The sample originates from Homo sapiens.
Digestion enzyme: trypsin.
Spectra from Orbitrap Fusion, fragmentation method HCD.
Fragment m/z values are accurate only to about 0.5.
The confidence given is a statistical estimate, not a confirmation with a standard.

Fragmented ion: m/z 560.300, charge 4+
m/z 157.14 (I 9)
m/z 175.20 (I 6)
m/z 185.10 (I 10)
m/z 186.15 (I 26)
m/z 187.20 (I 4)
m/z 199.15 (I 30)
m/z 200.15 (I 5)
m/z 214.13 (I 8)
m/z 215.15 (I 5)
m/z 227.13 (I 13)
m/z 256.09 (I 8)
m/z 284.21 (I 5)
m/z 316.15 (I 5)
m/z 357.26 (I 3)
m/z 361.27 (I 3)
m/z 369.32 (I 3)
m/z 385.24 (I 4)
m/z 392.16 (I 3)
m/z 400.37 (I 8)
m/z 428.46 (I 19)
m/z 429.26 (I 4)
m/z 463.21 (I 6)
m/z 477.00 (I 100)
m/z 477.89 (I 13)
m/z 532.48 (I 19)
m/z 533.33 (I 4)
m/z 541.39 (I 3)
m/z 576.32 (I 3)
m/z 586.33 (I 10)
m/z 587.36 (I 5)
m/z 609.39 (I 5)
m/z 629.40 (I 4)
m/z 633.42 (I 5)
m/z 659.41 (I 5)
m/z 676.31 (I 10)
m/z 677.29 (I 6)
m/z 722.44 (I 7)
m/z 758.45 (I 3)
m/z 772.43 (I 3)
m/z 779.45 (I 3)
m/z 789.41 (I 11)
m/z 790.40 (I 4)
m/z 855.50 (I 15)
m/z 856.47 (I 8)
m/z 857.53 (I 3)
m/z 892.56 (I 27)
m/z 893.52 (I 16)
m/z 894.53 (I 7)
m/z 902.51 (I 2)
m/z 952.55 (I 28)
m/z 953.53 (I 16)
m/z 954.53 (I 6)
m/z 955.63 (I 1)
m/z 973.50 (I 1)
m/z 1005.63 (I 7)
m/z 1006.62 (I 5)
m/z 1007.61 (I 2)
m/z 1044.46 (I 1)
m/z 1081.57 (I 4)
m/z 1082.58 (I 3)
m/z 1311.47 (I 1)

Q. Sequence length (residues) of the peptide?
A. The peptide has 20 residues.

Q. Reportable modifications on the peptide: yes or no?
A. No, there is none to report.

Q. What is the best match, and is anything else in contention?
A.
- NVFDEAILAALEPPETQPKR (almost certain)

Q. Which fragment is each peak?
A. y1 at 175.20, y3 at 400.37, y5 at 629.40, y6 at 758.45, y7 at 855.50, y7++ at 428.46, y8 at 952.55, y8++ at 477.00, y9 at 1081.57, y9++ at 541.39, y11++ at 633.42, b2 at 214.13, b3 at 361.27, b6 at 676.31, b7 at 789.41, b8 at 902.51, b9 at 973.50, b10 at 1044.46, y1-H2O at 157.14, b7-NH3 at 772.43, a2 at 186.15, b6 isotope at 677.29, b7 isotope at 790.40, y7 isotope at 856.47, y8 isotope at 953.53, y9 isotope at 1082.58

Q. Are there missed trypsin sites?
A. Count: 1. Location: after K19.

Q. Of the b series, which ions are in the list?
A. b2, b3, b6, b7, b8, b9 and b10.